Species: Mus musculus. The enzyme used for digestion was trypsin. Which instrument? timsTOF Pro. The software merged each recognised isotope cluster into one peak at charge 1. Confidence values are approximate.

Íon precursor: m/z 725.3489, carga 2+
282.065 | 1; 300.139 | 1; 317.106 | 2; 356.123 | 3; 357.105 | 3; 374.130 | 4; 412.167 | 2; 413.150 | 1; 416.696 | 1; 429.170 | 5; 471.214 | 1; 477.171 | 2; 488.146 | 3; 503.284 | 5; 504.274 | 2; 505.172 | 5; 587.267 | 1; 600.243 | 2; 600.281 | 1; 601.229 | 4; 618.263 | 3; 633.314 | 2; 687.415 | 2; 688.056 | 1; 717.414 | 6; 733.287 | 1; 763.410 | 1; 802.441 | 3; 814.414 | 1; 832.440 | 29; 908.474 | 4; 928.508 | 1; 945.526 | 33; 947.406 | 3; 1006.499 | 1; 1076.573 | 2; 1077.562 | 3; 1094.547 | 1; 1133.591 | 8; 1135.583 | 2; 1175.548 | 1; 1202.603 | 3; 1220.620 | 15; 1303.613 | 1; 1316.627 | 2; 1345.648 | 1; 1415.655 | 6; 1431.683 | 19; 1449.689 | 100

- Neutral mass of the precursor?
  Neutral mass: 1448.683 Da; formula: (m/z − 1.00728) × 2.

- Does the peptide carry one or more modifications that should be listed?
  Yes. Modification entry: hydroxyisobutyrylation on K8.

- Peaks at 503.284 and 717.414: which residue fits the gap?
  The gap comes to 214.130. The residue that fits is lysine (K) with hydroxyisobutyrylation, residue mass 214.132.

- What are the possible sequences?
  DNSGMIDK[hydroxyisobutyryl]NELK (probable, 90%)

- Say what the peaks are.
  * 1449.689 = p
* 945.526 = y7
* 832.440 = y6
* 1220.620 = y10
* 1133.591 = y9
* 717.414 = y5
* 503.284 = y4
* 505.172 = b5
* 601.229 = b6-NH3
* 374.130 = b4
* 947.406 = b8
* 618.263 = b6
* 488.146 = b5-NH3
* 356.123 = b4-H2O
* 357.105 = b4-NH3
* 1202.603 = y10-H2O
* 600.243 = b6-H2O
* 1076.573 = y8
* 317.106 = b3
* 733.287 = b7
* 928.508 = y7-NH3